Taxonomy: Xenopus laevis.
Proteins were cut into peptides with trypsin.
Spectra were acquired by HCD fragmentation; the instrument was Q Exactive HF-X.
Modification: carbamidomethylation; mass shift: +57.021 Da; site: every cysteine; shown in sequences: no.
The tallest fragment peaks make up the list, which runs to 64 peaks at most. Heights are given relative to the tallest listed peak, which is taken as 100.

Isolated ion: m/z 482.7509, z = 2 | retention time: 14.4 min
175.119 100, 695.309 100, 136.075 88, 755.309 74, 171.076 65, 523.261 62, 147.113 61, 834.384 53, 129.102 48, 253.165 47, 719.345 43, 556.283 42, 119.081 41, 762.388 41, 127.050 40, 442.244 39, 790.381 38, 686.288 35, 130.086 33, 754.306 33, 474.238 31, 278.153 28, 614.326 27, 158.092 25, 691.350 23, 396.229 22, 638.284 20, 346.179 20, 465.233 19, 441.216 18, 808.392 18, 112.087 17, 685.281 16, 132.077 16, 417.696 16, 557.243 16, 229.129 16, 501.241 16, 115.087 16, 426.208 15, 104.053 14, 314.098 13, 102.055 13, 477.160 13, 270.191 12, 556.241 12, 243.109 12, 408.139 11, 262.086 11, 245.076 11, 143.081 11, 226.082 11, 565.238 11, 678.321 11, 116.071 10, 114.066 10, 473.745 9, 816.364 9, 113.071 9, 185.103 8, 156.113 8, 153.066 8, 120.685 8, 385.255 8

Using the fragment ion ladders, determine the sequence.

Precursor (2+) at m/z 482.7509: neutral mass 963.487 Da.

For the y series, read from the C-terminus and start from water plus a proton (19.018):
y1 175.119: +156.101 = R
y? 523.261: +348.142 = unidentified residues
y? 638.284: +115.023 = D
y? 695.309: +57.025 = G
Remaining mass between the last y ion and MH+: 269.19 = a gap, perhaps L/I + R

With a proton (1.007) as the starting point, the b ladder from the N-terminus reads:
b2 270.191: +269.184 = a gap, perhaps L/I + R
b4 442.244: +172.053 = a gap, perhaps D + G
b5 556.283: +114.039 = N
b6 719.345: +163.062 = Y
b7 790.381: +71.036 = A
From the last b ion to the whole peptide (MH+ - H2O): 156.10 = R

That gives {269.184}GDNYAR; these steps do not settle the rest.

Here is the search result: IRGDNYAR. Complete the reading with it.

The gap of 269.184 is IR, calculated 269.185.
Peptide mass: 963.489 Da (calculated).

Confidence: 0.99
Annotated peaks:
- y1, 175.119
- y4, 523.261
- y5, 638.284
- y6, 695.309
- y7²⁺, 426.208
- b2, 270.191
- b4, 442.244
- b5, 556.283
- b6, 719.345
- b7, 790.381
- y1-NH3, 158.092
- y2-NH3, 229.129
- y7-NH3, 834.384
- y7-NH3²⁺, 417.696
- b2-NH3, 253.165
- a6, 691.350
- a7, 762.388
- p-H2O²⁺, 473.745
- p-NH3²⁺, 474.238
- immonium R-NH3, 112.087
- immonium Y, 136.075